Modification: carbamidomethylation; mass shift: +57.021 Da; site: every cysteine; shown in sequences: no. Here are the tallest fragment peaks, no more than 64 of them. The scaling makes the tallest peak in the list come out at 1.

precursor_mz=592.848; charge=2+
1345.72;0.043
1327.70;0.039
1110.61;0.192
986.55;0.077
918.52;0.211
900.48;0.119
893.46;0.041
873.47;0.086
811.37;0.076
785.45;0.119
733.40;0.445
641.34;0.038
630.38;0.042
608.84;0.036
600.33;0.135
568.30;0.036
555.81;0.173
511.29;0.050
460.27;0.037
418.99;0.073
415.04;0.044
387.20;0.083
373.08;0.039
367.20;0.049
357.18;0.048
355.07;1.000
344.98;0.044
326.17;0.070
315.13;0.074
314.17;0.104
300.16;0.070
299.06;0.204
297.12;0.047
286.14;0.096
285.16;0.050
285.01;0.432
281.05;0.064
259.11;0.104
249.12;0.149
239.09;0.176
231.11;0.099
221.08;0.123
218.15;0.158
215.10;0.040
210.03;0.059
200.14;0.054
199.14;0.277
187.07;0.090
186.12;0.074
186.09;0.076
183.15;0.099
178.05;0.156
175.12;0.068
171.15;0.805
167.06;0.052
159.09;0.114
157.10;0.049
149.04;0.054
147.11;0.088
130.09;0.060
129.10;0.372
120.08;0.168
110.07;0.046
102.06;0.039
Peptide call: VVINEGIELAK
P(correct): 99%
Mods: none
Elemental formula: C53H93N13O17
Calculated mass: 1183.6812 Da
Backbone bonds with an ion: 6 of 10
Neutral mass: 1183.681 Da
Stretches of unproven order: N4-E5, G6-I7, E8-L9
Identified fragments:
- y1, 147.11
- y2, 218.15
- y4, 460.27
- y6, 630.38
- y8, 873.47
- y9, 986.55
- b2, 199.14
- y1-H2O, 129.10
- y1-NH3, 130.09
- y2-H2O, 200.14
- a2, 171.15
- imm(E), 102.06

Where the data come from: enzyme=trypsin. The measurements were made on Orbitrap Fusion. Fragment peaks have been charge-reduced to 1+ wherever their charge could be determined.